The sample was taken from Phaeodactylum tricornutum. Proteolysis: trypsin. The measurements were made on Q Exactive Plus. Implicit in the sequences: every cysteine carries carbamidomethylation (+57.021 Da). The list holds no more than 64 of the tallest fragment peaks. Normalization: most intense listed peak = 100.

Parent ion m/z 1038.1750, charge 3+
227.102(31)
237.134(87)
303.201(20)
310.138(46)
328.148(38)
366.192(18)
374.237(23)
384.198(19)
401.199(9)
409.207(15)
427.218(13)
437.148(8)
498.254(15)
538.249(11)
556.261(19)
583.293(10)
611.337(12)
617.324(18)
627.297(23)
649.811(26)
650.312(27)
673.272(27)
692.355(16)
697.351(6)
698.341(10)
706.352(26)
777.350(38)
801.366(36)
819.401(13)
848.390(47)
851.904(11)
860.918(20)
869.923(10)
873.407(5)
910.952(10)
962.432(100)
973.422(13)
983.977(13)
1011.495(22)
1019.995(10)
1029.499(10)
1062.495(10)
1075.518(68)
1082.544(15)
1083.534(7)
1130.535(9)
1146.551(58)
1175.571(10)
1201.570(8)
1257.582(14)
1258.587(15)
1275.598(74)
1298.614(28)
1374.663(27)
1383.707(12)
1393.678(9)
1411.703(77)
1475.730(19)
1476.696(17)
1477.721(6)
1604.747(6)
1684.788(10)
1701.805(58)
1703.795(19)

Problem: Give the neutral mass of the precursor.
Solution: 3111.503 Da [(m/z − 1.00728) × 3].

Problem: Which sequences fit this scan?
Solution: HVFCEKPIATDLPETVEAINACNEAGVK
Match probability: 99%

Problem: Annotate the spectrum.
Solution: 303.201 -> y3+; 374.237 -> y4+; 617.324 -> y6+; 777.350 -> y7+; 848.390 -> y8+; 962.432 -> y9+; 1075.518 -> y10+; 1146.551 -> y11+; 1275.598 -> y12+; 1374.663 -> y13+; 1604.747 -> y15+; 1701.805 -> y16+; 237.134 -> b2+; 384.198 -> b3+; 673.272 -> b5+; 801.366 -> b6+; 1011.495 -> b8+; 1082.544 -> b9+; 1298.614 -> b11+; 649.811 -> b11++; 1411.703 -> b12+; 706.352 -> b12++; 819.401 -> b14++; 869.923 -> b15++; 983.977 -> b17++; 1257.582 -> y12-H2O+; 1684.788 -> y16-NH3+; 366.192 -> b3-H2O+; 583.293 -> b10-H2O++; 1393.678 -> b12-H2O+; 697.351 -> b12-H2O++; 860.918 -> b15-H2O++; 910.952 -> b16-NH3++; 1383.707 -> a12+; 227.102 -> int PE; 310.138 -> int PET-H2O; 328.148 -> int PET; 401.199 -> int IATD; 427.218 -> int TDLP; 437.148 -> int FCE; 498.254 -> int PIATD; 556.261 -> int PETVE; 611.337 -> int PIATDL; 627.297 -> int PETVEA; 650.312 -> b11++ M+1; 1258.587 -> y12-H2O+ M+1